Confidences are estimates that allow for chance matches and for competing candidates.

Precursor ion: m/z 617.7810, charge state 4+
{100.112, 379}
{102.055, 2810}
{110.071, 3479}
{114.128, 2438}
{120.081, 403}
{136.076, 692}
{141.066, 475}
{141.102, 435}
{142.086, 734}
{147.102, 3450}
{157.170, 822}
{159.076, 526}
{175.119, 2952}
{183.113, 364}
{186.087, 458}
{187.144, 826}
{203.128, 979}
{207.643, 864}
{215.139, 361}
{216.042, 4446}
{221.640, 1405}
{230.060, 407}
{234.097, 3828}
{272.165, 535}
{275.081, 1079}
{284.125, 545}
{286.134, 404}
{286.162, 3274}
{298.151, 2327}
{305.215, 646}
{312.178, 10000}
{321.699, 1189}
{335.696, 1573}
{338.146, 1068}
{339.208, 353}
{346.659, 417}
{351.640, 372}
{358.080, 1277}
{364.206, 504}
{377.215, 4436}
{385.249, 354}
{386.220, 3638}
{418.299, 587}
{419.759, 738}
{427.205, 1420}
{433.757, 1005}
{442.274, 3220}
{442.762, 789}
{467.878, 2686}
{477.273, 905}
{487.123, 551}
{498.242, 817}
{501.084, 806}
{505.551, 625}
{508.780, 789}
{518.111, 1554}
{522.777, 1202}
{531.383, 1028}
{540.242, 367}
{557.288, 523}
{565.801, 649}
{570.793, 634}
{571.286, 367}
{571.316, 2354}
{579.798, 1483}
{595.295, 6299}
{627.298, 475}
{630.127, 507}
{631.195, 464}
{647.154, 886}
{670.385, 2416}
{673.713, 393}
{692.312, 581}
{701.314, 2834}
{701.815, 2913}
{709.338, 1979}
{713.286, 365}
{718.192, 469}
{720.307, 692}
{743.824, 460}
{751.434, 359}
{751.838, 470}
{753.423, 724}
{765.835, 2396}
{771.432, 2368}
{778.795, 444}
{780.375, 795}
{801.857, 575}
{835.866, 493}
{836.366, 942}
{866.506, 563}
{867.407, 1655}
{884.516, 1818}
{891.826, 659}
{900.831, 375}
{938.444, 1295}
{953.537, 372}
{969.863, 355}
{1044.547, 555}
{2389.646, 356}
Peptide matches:
  (tmtpro)-HEVTIC(cam)NY(ph)EASANPADHR: secure
Modifications: a TMTpro tag on the N-terminus, carbamidomethylation on C6 and phosphorylation on Y8; Error: +1.5 ppm; Explained intensity: 72%; Protein's organism: Homo sapiens; Stretches of unproven order: none
Ion assignments: 312.178: y2, 595.295: y5, 216.042: imm(Y(ph)), 377.215: b4-H2O++, 386.220: b4++, 110.071: imm(H), 286.162: b2++, 442.274: b1, 175.119: y1, 701.815: b8++ iso1, 701.314: b8++, 102.055: imm(E), 670.385: b3, 765.835: b9++, 771.432: b4, 571.316: b2, 298.151: y5++, 709.338: y6, 884.516: b5, 867.407: y8, 335.696: b3++, 518.111: internal-C(cam)NY(ph), 579.798: b7++, 427.205: y3, 221.640: b1++, 938.444: y9, 358.080: internal-NY(ph), 522.777: b6++, 275.081: internal-C(cam)N, 433.757: b5-H2O++, 836.366: b11-H2O++ iso1, 647.154: internal-C(cam)NY(ph)E, 187.144: internal-TI-CO, 498.242: y4, 780.375: y7, 442.762: b5++, 753.423: b4-H2O, 136.076: imm(Y), 305.215: whole tag, 570.793: b7-H2O++, 692.312: y6-NH3, 866.506: b5-H2O, 1044.547: b6, 487.123: internal-NY(ph)E, 284.125: internal-PAD, 159.076: internal-AS, 835.866: b11-H2O++, 141.066: internal-AS-H2O, 631.195: internal-IC(cam)NY(ph), 186.087: internal-AN, 346.659: y6-NH3++, 571.286: b7-NH3++, 215.139: internal-TI

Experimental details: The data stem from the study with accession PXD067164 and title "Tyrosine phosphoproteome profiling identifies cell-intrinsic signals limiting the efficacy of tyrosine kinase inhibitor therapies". The sample was taken from Homo sapiens. Tyrosine phosphoproteome profiling of tyrosine kinase-driven non-small cell lung cancer cell lines that are tolerant or sensitive to genotype-matched kinase inhibitors (MET, ALK, EGFR), comparing basal and inhibitor-treated phosphotyrosine signaling. Each run is one TMTpro multiplex combining several cell lines and treatment conditions for one driver kinase. Sample conditions: material: cultured cancer cells; medium: RPMI-1640 with 10% FBS; extract: phosphotyrosine peptide immunoprecipitation then Fe-NTA enrichment. Peptides were produced with trypsin as the protease. Fragmentation was carried out by HCD, with Orbitrap Exploris 480 as the instrument.